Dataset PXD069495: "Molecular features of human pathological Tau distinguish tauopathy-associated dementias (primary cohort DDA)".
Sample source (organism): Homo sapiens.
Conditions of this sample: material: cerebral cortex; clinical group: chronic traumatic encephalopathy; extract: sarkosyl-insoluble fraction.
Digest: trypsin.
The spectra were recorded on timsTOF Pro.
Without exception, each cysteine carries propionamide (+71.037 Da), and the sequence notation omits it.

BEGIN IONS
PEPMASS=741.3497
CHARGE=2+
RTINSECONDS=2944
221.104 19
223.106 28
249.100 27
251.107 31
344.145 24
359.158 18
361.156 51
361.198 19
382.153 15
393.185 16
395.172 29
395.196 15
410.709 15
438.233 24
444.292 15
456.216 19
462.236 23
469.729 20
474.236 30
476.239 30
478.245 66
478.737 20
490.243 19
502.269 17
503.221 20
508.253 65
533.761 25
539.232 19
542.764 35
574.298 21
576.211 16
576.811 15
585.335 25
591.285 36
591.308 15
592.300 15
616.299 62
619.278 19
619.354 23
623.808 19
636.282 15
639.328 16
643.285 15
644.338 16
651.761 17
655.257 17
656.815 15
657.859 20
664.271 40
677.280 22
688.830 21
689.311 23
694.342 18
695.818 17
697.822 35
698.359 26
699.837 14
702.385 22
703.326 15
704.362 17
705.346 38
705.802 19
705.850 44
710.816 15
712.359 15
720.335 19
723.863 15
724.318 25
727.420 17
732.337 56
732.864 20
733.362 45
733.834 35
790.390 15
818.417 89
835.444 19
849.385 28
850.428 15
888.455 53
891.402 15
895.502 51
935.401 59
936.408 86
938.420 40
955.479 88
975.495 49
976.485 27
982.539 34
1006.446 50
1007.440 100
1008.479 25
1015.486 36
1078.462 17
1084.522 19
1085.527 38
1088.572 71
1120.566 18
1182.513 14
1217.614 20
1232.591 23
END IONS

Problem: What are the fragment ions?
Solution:
361.198	y2+ +WR
591.285	y4+ +ET
704.362	y5+ +L
818.417	y6+ +N
955.479	y7+ +H
478.245	y7++
1084.522	y8+ +E
542.764	y8++
616.299	y9++ +F
697.822	y10++ +Y
251.107	b2+ +SY
664.271	b5+ +FEH
891.402	b7+ +NL
469.729	y7-NH3++
533.761	y8-H2O++
688.830	y10-H2O++
689.311	y10-NH3++
223.106	a2+
636.282	a5+
732.337	precursor-H2O++

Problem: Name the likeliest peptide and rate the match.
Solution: SYFEHNLETWR, probability 98%

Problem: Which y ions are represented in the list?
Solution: y2, y4, y5, y6, y7, y8, y9 and y10.